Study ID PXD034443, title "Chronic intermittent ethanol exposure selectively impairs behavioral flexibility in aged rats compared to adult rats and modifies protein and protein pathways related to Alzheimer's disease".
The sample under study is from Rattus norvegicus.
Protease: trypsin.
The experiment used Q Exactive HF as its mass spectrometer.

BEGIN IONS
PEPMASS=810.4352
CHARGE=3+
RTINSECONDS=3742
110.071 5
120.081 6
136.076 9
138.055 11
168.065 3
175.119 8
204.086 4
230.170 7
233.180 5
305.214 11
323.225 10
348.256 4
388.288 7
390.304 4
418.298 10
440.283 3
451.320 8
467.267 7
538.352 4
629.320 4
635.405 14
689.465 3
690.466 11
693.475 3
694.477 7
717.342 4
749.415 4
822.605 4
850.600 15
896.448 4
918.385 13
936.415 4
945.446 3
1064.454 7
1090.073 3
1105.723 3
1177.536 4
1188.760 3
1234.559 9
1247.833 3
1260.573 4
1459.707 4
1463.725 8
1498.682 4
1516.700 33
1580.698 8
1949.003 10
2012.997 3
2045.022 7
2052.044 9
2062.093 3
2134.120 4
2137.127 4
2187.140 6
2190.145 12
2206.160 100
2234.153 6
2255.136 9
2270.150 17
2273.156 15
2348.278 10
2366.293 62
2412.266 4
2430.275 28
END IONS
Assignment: [TMTpro]-LK[TMTpro]PGTM[Oxidation]IEW[Dioxidation]GNNWAR (very weak, 35%)
Observed mass: 2428.284 Da
Matched peaks: b2 850.600 | y7-NH3 918.385 | tag ion 305.214 | b1 418.298 | y1 175.119 | y8 1064.454 | y9 1177.536 | y10-CH4SO 1260.573 | a2 822.605 | a1 390.304 | y6 717.342 | b5 1105.723 | b6-CH4SO 1188.760